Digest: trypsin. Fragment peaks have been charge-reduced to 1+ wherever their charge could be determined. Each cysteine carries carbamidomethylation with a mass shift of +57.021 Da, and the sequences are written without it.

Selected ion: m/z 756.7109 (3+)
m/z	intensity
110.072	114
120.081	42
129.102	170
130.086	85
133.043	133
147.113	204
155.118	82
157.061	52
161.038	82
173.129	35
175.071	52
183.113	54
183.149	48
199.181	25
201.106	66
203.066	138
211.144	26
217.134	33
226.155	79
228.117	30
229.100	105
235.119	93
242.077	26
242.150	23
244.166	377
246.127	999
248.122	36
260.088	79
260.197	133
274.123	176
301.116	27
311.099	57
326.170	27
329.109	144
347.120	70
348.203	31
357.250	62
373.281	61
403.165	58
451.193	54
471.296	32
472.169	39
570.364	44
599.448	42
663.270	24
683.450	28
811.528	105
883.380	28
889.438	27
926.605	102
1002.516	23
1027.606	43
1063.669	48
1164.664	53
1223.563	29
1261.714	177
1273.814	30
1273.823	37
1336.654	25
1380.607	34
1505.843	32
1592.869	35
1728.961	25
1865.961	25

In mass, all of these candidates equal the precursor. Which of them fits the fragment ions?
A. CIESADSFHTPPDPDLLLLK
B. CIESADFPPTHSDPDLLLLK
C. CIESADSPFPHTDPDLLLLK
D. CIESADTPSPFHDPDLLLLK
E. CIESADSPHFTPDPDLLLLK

The peptide is CIESADSPFPHTDPDLLLLK (C). Count the b and y ions that match: 10 for A, 9 for B, 13 for C, 9 for D and 10 for E.

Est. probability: 99%
Explained peaks: 147.113 (y(1)), 260.197 (y(2)), 373.281 (y(3)), 599.448 (y(5)), 811.528 (y(7)), 1027.606 (y(9)), 1164.664 (y(10)), 1261.714 (y(11)), 1505.843 (y(13)), 1592.869 (y(14)), 1865.961 (y(17)), 274.123 (b(2)), 403.165 (b(3)), 129.102 (y(1)-H2O), 130.086 (y(1)-NH3), 133.043 (a(1)), 246.127 (a(2)), 175.071 (int(DS-CO)), 203.066 (int(DS)), 235.119 (int(PH)), 326.170 (int(PDL)), 451.193 (int(PHTD)), 663.270 (int(PHTDPD)), 110.072 (immonium H), 120.081 (immonium F)